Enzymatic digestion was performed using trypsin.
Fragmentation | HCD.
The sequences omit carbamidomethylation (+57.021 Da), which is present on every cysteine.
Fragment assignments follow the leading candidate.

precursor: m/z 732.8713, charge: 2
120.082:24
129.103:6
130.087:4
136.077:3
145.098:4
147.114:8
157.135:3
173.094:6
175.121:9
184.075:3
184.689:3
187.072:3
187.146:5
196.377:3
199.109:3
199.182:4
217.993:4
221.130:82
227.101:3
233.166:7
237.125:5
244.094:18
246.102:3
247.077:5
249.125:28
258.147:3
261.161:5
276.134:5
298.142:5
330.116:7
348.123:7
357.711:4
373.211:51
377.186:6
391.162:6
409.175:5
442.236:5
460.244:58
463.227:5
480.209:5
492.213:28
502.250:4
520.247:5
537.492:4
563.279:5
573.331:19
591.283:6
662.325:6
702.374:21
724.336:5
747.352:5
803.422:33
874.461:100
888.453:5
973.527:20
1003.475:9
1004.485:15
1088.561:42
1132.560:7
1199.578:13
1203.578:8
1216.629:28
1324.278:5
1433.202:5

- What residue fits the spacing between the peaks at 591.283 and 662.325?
  The difference is 71.042, which corresponds to alanine (A), residue mass 71.037.

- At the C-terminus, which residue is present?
  Lysine [K].

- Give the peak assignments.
  y1	147.114
y3	373.211
y4	460.244
y5	573.331
y6	702.374
y7	803.422
y8	874.461
y9	973.527
y10	1088.561
y11	1216.629
b2	249.125
b3	377.186
b4	492.213
b5	591.283
b6	662.325
y1-H2O	129.103
y1-NH3	130.087
y2-H2O	258.147
y4-H2O	442.236
y11-NH3	1199.578
a2	221.130
internal-AT-CO	145.098
internal-AT	173.094
internal-QD	244.094
internal-FQD	391.162
immonium F	120.082

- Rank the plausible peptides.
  {"TFQDVATEISPEK": "confident"}